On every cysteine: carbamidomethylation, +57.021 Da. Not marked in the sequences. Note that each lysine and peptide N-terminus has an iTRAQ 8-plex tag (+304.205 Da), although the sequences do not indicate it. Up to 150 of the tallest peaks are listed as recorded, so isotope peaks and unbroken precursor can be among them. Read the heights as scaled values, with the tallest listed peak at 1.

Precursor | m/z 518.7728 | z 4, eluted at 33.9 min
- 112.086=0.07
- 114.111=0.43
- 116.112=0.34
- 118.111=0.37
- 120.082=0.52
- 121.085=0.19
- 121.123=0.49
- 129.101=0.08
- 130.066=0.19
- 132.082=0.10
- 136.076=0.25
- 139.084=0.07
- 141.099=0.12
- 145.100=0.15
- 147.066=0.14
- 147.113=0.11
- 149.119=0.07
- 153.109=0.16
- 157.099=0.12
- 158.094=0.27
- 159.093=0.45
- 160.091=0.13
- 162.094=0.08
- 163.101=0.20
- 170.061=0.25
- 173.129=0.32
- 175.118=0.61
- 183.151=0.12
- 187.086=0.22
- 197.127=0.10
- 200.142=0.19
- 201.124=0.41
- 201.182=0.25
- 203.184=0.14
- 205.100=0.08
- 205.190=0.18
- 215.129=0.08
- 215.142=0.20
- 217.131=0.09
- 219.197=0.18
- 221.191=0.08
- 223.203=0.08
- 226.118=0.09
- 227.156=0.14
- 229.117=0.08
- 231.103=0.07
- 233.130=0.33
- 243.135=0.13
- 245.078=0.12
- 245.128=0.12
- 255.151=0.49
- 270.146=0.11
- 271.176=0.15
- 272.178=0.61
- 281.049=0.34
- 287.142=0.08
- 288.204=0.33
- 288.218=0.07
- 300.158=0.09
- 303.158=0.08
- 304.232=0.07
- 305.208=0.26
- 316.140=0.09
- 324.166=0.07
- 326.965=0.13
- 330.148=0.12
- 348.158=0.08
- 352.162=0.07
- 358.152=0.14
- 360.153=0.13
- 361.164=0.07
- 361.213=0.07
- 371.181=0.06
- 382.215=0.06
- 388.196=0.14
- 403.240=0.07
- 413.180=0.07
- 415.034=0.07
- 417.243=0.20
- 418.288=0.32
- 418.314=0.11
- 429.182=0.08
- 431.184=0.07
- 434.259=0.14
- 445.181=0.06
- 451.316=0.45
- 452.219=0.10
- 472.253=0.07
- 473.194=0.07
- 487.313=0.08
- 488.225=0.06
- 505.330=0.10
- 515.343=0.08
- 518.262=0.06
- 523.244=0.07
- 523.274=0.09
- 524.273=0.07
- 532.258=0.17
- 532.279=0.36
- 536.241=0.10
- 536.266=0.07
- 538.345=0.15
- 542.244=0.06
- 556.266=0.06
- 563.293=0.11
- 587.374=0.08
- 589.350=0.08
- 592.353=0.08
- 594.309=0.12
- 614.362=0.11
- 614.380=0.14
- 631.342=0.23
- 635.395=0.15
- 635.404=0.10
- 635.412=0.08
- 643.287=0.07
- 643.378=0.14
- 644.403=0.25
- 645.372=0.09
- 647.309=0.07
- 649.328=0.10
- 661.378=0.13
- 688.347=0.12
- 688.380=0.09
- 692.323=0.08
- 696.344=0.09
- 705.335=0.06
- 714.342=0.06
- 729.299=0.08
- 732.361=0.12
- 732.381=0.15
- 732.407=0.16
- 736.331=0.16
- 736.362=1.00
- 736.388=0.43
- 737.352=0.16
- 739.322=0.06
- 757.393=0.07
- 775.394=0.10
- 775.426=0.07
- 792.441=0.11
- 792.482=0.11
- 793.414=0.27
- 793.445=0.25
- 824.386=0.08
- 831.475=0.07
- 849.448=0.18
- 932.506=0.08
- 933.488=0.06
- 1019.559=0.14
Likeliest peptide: ISSSNPYSTVTVDELR (high, 99%)
Elemental formula: C82[13C]7H146N23[15N]O32
Calculated mass: 2071.0740 Da
Intensity explained: 23%
Bonds covered: 10 of 15
Neutral mass: 2071.062 Da
Stretches of unproven order: I1-S2, S4-N5, P6-S8, T9-V10
Assignments:
175.118  y1
121.123  reporter ion
114.111  reporter ion
118.111  reporter ion
532.279  y4
116.112  reporter ion
288.204  y2
158.094  y1-NH3
136.076  imm. Y
793.445  b5
631.342  y5
417.243  y3
732.381  y6
271.176  y2-NH3
661.378  b4-H2O
732.361  y13-NH3 2+
688.347  y12-H2O 2+
505.330  b2
775.394  y14-H2O 2+
932.506  y8
592.353  b3
487.313  b2-H2O
112.086  imm. R-NH3
775.426  b5-H2O

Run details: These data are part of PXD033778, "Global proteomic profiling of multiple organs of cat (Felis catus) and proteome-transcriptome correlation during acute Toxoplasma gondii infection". Sample source (organism): Felis catus. Conditions of this sample: time: 7 days post-infection. Protein cleavage by trypsin. Spectra were acquired on TripleTOF 5600.